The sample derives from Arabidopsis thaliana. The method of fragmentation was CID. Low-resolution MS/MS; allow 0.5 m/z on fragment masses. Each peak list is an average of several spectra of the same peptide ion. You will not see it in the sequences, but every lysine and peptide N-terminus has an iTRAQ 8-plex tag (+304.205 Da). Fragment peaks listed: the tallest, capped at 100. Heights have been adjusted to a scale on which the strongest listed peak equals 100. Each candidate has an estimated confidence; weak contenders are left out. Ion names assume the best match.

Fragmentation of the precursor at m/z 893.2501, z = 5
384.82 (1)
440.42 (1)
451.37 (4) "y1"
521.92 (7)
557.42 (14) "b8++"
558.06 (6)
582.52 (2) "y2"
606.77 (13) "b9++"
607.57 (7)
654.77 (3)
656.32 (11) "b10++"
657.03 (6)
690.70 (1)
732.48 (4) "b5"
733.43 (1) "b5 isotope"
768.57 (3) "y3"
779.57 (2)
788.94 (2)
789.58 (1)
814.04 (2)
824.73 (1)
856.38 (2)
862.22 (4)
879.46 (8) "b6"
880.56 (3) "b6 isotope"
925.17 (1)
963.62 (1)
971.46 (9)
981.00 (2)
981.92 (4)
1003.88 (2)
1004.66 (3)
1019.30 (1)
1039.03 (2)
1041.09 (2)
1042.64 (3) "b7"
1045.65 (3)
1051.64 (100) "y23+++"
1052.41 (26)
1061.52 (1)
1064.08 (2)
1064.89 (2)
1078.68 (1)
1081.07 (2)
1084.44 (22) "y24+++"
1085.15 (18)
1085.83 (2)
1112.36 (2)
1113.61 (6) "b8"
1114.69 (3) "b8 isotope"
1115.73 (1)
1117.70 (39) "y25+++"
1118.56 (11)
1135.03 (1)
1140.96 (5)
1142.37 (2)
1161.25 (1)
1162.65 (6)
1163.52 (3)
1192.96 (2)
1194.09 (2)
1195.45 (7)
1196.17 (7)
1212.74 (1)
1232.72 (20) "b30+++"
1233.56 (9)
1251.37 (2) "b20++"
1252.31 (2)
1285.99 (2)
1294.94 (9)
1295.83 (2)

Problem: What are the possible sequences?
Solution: VAEAGFYAVVPDFFHGDPYNPENQDRPFPIWMK 0.99

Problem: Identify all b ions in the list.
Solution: b5, b6, b7, b8, b9, b10, b20 and b30.

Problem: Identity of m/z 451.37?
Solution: Peak at m/z 451.37, assigned y1: the last residue (K), charge 1+.

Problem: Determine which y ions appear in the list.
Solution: y1, y2, y3, y23, y24 and y25.